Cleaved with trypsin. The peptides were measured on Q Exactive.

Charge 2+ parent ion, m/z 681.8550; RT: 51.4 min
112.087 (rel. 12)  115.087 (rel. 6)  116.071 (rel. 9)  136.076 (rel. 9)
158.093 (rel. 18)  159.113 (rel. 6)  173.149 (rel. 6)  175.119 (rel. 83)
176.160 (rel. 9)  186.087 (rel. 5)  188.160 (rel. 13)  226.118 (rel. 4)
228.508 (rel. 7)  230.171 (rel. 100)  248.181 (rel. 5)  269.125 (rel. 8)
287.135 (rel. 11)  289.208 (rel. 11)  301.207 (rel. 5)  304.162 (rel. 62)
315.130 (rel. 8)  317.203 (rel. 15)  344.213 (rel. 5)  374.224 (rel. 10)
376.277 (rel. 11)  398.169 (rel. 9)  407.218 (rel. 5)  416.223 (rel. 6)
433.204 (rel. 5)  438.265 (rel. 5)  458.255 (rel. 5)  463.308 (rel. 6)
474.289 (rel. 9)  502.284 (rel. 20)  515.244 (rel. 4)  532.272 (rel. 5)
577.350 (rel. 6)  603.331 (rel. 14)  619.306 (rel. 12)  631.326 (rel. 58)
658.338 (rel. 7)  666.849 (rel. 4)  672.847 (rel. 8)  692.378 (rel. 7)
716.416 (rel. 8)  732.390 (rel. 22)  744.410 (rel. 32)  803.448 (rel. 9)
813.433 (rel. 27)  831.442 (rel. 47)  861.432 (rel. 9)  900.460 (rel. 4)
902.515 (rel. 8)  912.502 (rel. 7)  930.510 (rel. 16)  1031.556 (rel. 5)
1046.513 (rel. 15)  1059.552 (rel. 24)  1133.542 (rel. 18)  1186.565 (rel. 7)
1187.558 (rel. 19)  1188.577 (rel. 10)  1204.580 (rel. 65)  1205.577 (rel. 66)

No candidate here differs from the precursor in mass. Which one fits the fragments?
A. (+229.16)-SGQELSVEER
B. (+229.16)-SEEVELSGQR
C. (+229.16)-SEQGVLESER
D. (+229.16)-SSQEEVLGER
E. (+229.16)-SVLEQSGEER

Option A.

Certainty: 0.99
Assignments: 112.087 imm R-NH3 | 158.093 y1-NH3 | 175.119 y1 | 186.087 internal GQ | 230.171 whole tag | 287.135 y2-NH3 | 289.208 a1 | 304.162 y2 | 315.130 internal GQE | 317.203 b1 | 374.224 b2 | 433.204 y3 | 474.289 a3 | 502.284 b3 | 515.244 y4-NH3 | 532.272 y4 | 603.331 a4 | 619.306 y5 | 631.326 b4 | 672.847 precursor-H2O 2+ | 716.416 a5 | 732.390 y6 | 744.410 b5 | 803.448 a6 | 813.433 b6-H2O | 831.442 b6 | 861.432 y7 | 902.515 a7 | 912.502 b7-H2O | 930.510 b7 | 1031.556 a8 | 1046.513 y9 | 1059.552 b8